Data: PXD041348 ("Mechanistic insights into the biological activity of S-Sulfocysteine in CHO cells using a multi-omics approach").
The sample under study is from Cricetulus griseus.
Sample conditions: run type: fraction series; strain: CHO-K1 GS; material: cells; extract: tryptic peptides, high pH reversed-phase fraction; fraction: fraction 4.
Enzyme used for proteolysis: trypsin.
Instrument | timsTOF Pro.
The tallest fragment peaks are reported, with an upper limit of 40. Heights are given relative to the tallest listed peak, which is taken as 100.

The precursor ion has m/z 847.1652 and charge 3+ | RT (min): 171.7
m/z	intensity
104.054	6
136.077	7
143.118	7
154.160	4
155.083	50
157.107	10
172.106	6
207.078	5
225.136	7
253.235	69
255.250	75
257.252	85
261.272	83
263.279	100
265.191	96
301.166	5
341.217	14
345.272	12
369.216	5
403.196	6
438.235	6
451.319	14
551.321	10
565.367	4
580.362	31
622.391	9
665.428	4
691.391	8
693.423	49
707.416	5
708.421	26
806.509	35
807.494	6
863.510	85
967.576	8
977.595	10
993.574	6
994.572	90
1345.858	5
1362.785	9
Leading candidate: (tmtpro)-FLGAIGMPGLTSLIGVQEK(tmtpro)
Estimated confidence: firm
Calculated monoisotopic mass: 2538.4741 Da; Share of listed intensity explained: 29%; Protein: Prostaglandin reductase 2 (Ptgr2, A0A9J7G261); Taxon: Cricetulus griseus; Measured neutral mass: 2538.474 Da
Marked peaks:
- 451.319: y(1)+
- 580.362: y(2)+
- 708.421: y(3)+
- 807.494: y(4)+
- 977.595: y(6)+
- 565.367: b(2)+
- 622.391: b(3)+
- 693.423: b(4)+
- 806.509: b(5)+
- 994.572: b(7)+
- 1362.785: b(11)+
- 691.391: y(3)-NH3+
- 665.428: a(4)+
- 369.216: int(PGLT)
- 104.054: immonium M